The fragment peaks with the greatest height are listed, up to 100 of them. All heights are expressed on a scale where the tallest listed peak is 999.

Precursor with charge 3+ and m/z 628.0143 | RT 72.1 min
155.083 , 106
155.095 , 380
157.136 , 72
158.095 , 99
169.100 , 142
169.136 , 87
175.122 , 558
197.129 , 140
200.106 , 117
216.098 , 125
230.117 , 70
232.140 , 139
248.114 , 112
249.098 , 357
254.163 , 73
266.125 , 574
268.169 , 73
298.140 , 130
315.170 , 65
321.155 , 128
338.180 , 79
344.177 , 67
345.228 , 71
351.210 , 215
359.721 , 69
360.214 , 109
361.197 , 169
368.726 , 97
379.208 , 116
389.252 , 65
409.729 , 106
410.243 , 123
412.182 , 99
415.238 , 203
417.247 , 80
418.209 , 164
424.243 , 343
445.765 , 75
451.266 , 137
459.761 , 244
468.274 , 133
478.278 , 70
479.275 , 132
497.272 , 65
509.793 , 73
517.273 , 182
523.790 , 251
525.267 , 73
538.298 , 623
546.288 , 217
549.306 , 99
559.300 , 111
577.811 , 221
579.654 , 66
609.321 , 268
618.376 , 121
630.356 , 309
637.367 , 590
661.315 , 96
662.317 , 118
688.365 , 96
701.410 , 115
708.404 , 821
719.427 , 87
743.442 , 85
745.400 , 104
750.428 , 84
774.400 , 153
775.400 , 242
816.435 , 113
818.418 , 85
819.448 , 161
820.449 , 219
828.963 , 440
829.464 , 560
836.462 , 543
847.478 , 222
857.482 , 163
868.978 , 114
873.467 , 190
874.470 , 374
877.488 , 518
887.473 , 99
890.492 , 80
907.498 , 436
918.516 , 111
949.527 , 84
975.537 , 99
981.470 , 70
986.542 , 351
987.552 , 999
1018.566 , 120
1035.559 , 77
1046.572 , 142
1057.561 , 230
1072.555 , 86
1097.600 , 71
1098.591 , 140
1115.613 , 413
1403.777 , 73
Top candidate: GAPPRPGLTQAQAVSLYR, 99%
Modifications: none | Formula: C83H136N26O24 | Calculated mass: 1881.0221 Da | Explained intensity: 38% | Backbone bonds with an ion: 11 of 17 | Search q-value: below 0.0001 | Protein match: 2-oxoglutarate dehydrogenase E1 component (SPO0585, Q5LVW0) | Protein positions: 33-50
Peak identities: int. PG at 155.083 | int. PR at 254.163 | y2-NH3 at 321.155 | y2 at 338.180 | y7-H2O++ at 409.729 | b9-H2O++ at 415.238 | b9++ at 424.243 | y3 at 451.266 | b5 at 479.275 | int. PGLTQ at 497.272 | b11++ at 523.790 | y4 at 538.298 | b6-NH3 at 559.300 | int. PPRPGL at 618.376 | y5 at 637.367 | y6 at 708.404 | y15-NH3++ at 820.449 | y15++ at 828.963 | b9-H2O at 829.464 | y7 at 836.462 | b9 at 847.478 | y16-NH3++ at 868.978 | y16++ at 877.488 | y8 at 907.498 | b10 at 975.537 | y9 at 1035.559 | b11 at 1046.572
Likely also present: VPAENILVGEGR/2 at m/z 627.35, with b2 at 197.129 | y2 at 232.140 | y5 at 517.273 | y6 at 630.356 | y7 at 743.442 | y8 at 857.482 | y10 at 1057.561

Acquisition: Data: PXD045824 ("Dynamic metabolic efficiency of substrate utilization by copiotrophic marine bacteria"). Species in the dataset: Alteromonas macleodii and Ruegeria pomeroyi DSS-3. The sample: strain: DSS-3; material: cells; medium: glucose + acetate. Cleavage enzyme: trypsin. The peptides were measured on Orbitrap Fusion.